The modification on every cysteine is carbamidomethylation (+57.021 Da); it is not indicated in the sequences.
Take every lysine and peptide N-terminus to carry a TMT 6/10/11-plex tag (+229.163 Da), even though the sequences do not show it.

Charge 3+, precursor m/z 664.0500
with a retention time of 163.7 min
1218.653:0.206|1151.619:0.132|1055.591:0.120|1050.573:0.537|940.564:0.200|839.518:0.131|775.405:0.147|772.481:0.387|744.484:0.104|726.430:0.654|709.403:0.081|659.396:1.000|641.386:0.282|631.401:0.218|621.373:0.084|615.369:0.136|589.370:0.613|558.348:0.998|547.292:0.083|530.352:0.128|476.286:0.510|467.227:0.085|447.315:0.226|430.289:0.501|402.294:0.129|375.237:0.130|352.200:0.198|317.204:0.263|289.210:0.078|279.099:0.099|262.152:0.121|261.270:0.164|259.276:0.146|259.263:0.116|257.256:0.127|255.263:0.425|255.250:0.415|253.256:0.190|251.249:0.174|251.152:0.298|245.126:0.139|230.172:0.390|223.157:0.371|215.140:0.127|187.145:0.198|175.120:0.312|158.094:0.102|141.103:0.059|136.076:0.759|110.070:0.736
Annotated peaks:
* 175.12 = y1
* 262.15 = y2
* 375.24 = y3
* 476.29 = y4
* 589.37 = y5
* 726.43 = y6
* 839.52 = y7
* 940.56 = y8
* 1055.59 = y9
* 1218.65 = y10
* 317.20 = b1
* 430.29 = b2
* 558.35 = b3
* 659.40 = b4
* 772.48 = b5
* 1050.57 = b7
* 1151.62 = b8
* 158.09 = y1-NH3
* 245.13 = y2-NH3
* 709.40 = y6-NH3
* 641.39 = b4-H2O
* 289.21 = a1
* 402.29 = a2
* 530.35 = a3
* 631.40 = a4
* 744.48 = a5
* 187.15 = internal TL-CO
* 215.14 = internal TL
* 223.16 = internal LH-CO
* 251.15 = internal LH
* 279.10 = internal YD
* 352.20 = internal TLH
* 467.23 = internal DTLH
* 110.07 = imm(H)
* 136.08 = imm(Y)
* 230.17 = tag ion
Matches:
- SLQTLYDTLHITLSR - confident, 99%
Molecular formula: C86[13C]4H149N22[15N]O27
Calculated monoisotopic mass: 1989.1098 Da
Error: +9.2 ppm
Intensity explained: 82%
Cleavages seen: 14 of 14
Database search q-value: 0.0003
Protein match: Uncharacterized protein (MGAL_10B083541, A0A8B6H0J3)
Protein's organism: Mytilus galloprovincialis
Residues the ladder does not order: none

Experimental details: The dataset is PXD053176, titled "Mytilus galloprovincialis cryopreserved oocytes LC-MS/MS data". Organism: Mytilus galloprovincialis. The sample: material: oocytes; multiplexed conditions: seawater control, DMSO 1.5 M, ethylene glycol 1.5 M, each cryoprotectant with flash freezing or monitored slow freezing; fraction: 8. Proteins were cut into peptides with trypsin. For these measurements the instrument was LTQ Orbitrap Elite.